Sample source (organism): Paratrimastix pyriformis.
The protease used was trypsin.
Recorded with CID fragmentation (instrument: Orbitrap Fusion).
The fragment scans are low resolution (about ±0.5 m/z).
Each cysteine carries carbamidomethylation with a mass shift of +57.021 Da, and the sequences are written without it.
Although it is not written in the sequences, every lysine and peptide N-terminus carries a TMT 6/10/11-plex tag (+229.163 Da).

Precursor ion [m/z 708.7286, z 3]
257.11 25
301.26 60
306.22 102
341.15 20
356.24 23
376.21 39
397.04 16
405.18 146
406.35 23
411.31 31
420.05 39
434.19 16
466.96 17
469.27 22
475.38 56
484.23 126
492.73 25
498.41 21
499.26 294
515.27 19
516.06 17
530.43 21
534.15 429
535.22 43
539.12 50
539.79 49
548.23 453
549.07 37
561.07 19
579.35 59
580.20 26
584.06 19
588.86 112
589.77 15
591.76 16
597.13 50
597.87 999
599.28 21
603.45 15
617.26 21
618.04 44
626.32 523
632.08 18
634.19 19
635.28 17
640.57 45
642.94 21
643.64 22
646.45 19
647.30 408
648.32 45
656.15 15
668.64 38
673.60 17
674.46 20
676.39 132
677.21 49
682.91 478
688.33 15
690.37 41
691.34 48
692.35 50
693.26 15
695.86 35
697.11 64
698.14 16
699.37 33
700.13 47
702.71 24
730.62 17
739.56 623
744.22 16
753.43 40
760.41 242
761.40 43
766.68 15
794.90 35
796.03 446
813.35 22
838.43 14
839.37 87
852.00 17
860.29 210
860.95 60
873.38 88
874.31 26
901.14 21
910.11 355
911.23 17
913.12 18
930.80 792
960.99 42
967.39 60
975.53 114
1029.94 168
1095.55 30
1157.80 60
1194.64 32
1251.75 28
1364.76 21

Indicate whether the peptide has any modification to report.
None to report.

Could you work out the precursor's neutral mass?
2123.164 Da, from (m/z − 1.00728) × 3.

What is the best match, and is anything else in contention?
APTPDQQQVGLLLEVMR
Reliability: very strong

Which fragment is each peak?
301.26: b(1)
306.22: y(2)
405.18: y(3)
406.35: y(3) M+1
484.23: b(7)(2+)
499.26: b(3)
534.15: y(4)
535.22: y(4) M+1
548.23: b(8)(2+)
588.86: b(9)-18(2+)
597.87: b(9)(2+)
626.32: b(10)(2+)
647.30: y(5)
648.32: y(5) M+1
682.91: b(11)(2+)
739.56: b(12)(2+)
760.41: y(6)
761.40: y(6) M+1
796.03: b(13)(2+)
813.35: y(14)(2+)
839.37: b(6)
860.29: b(14)(2+)
873.38: y(7)
874.31: y(7) M+1
910.11: b(15)(2+)
967.39: b(7)
975.53: b(16)(2+)
1095.55: b(8)
1157.80: y(10)
1194.64: b(9)
1251.75: b(10)
1364.76: b(11)

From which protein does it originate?
Nucleolar pre-ribosomal-associated protein 1 (PAPYR_2787, A0ABQ8UR54), residues 1960 to 1976.

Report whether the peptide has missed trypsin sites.
Zero missed sites.